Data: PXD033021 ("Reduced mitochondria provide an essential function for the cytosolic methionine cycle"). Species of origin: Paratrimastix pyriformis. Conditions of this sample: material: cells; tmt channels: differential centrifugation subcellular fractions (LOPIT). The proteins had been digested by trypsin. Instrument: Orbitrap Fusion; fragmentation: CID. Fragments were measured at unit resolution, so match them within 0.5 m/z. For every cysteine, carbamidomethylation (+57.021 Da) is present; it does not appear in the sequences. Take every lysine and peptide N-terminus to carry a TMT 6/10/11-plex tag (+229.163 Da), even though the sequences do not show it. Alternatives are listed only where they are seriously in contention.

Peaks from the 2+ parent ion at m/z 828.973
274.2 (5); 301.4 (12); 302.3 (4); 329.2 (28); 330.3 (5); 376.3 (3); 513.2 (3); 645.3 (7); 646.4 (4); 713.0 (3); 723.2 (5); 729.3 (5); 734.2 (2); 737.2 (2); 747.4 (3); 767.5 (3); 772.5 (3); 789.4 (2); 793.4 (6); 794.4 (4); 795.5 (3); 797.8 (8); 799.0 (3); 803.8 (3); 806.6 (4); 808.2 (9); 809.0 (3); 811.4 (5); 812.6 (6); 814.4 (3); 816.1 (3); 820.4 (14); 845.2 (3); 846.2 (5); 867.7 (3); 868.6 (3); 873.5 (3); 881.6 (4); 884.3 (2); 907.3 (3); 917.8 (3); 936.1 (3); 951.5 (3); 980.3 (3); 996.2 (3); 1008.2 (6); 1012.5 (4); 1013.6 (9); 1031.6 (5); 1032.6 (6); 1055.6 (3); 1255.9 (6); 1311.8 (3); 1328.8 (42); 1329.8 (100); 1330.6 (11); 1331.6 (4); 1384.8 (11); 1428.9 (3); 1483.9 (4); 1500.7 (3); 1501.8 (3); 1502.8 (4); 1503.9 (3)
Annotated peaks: 274.2 -> y2; 645.3 -> y5; 1031.6 -> y9; 1328.8 -> y12; 329.2 -> b1; 513.2 -> b3; 812.6 -> b6; 1013.6 -> y9-H2O; 1311.8 -> y12-NH3; 301.4 -> a1; 820.4 -> parent-H2O++; 646.4 -> y5 iso1
Proposed sequence: VPSISVAEIEEVR
Reliability: confident, 99%
Alternative assignments: none found
Molecular formula: C70[13C]4H126N17[15N]O24
Bond coverage: 6 of 12
Protein: RNA polymerase-associated protein RTF1 (PAPYR_7696, A0ABQ8UCF9)
Organism: Paratrimastix pyriformis
Residues the ladder does not order: P2-S3, S5-V6, A7-E8, I9-E11, V12-R13